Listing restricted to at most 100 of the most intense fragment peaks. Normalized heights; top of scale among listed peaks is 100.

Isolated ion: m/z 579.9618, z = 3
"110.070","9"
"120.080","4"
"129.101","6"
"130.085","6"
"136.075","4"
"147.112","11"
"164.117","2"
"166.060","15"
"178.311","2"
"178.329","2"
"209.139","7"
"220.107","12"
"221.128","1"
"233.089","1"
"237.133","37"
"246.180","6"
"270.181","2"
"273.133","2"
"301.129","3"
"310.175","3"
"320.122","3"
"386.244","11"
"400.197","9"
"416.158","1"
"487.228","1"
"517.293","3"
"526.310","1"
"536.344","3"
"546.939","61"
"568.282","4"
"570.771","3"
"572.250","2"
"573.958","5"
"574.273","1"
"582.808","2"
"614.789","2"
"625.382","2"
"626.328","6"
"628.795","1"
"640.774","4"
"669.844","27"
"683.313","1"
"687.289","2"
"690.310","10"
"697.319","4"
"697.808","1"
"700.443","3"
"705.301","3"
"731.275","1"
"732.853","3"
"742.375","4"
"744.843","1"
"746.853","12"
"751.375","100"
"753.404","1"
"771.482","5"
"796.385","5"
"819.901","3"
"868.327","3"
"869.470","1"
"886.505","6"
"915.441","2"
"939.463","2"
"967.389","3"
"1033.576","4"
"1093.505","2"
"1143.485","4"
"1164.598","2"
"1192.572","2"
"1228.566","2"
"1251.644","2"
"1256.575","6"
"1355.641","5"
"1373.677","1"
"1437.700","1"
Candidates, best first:
1. VHYSSMFDAGRQIVK (secure)
Chemical formula: C77H120N22O22S; Calculated monoisotopic mass: 1736.8668 Da; Intensity explained: 77%; Bonds covered: 12 of 14; Order not shown by the fragments: G10-Q12
Fragment ions: 110.07 is imm(H); 120.08 is imm(F); 129.10 is y1-H2O; 130.09 is y1-NH3; 136.08 is imm(Y); 147.11 is y1; 209.14 is a2; 237.13 is b2; 246.18 is y2; 273.13 is HY-CO internal; 301.13 is HY internal; 386.24 is y7++; 400.20 is b3; 487.23 is b4; 517.29 is y9++; 546.94 is y14+++; 573.96 is parent-H2O+++; 582.81 is y10++; 626.33 is y11++; 669.84 is y12++; 687.29 is b6-H2O; 690.31 is b12++; 700.44 is y6; 705.30 is b6; 742.38 is y13-H2O++; 746.85 is b13++; 751.38 is y13++; 771.48 is y7; 796.39 is b14++; 819.90 is y14++; 886.51 is y8; 967.39 is b8; 1033.58 is y9; 1251.64 is y11

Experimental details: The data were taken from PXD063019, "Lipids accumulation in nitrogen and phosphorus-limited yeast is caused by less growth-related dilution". The study's record names Yarrowia lipolytica and Rhodotorula toruloides. enzyme=trypsin. Note that fragmentation was by HCD.